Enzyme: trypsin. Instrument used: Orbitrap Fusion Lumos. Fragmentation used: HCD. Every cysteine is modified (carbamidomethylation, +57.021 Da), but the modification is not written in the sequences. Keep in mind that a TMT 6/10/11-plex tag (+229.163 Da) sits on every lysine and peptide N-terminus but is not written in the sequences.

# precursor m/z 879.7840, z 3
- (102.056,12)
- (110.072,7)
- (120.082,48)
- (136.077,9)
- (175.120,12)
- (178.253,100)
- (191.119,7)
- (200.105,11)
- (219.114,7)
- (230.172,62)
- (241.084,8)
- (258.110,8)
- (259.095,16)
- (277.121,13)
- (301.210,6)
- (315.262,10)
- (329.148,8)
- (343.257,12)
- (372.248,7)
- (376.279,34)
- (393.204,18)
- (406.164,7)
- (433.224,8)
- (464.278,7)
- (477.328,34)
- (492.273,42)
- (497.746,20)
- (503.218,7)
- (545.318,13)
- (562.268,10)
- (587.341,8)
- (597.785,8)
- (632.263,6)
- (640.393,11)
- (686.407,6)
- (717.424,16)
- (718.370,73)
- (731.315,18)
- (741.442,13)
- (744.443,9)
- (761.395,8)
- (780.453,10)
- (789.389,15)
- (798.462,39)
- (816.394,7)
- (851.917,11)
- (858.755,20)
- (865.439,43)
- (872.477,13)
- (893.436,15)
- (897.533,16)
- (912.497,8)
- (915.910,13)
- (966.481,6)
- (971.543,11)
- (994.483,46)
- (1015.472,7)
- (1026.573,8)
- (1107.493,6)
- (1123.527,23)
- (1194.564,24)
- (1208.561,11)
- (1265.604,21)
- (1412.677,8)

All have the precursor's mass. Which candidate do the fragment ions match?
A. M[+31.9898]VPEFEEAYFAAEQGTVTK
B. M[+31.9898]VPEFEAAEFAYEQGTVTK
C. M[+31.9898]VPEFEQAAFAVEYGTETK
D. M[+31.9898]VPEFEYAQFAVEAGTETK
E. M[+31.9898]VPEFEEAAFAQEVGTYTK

Answer: E, M[+31.9898]VPEFEEAAFAQEVGTYTK.

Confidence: probable
Ions assigned:
  102.056 imm E
  120.082 imm F
  136.077 imm Y
  191.119 AF-28 internal
  200.105 AQ internal
  219.114 AF internal
  230.172 tag ion
  241.084 EE-18 internal
  258.110 QE internal
  259.095 EE internal
  277.121 EF internal
  329.148 AQE internal
  376.279 y1
  393.204 b1
  406.164 EFE internal
  464.278 a2
  477.328 y2
  492.273 b2
  503.218 PEFE internal
  632.263 PEFEE internal
  640.393 y3
  718.370 b4
  741.442 y4
  780.453 y5-18
  798.462 y5
  865.439 b5
  897.533 y6
  994.483 b6
  1026.573 y7
  1123.527 b7
  1194.564 b8
  1265.604 b9
  1412.677 b10